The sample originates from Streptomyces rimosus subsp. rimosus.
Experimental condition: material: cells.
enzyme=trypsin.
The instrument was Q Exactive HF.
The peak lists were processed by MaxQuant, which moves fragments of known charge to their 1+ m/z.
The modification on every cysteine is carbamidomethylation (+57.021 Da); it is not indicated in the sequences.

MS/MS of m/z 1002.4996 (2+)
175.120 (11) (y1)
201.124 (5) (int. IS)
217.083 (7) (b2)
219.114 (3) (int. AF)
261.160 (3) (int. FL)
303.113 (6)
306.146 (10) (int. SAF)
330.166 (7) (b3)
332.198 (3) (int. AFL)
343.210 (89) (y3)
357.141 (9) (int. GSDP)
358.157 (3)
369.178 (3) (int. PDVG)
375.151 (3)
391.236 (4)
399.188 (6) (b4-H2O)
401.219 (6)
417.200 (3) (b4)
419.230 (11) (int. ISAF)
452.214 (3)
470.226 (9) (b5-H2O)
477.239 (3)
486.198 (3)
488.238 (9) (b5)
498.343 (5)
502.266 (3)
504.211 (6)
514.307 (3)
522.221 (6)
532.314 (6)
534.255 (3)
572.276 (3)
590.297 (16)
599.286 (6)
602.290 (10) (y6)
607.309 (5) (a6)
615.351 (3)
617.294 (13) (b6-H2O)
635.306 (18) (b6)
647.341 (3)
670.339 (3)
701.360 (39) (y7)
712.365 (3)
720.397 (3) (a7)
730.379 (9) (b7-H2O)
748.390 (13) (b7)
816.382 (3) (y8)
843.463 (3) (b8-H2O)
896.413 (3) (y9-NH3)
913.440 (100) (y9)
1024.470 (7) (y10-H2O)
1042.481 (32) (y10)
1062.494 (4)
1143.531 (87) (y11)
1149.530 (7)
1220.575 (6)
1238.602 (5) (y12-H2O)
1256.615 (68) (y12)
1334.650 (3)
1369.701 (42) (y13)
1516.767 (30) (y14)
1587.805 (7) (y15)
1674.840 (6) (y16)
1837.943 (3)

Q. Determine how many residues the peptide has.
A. 19 residues in total.

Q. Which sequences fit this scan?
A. TDISAFLLTEPDVGSDPAR (prob. 0.98)

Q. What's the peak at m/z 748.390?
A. The peak at m/z 748.390 is assigned to b7, which represents the first 7 residues (TDISAFL), charge 1+.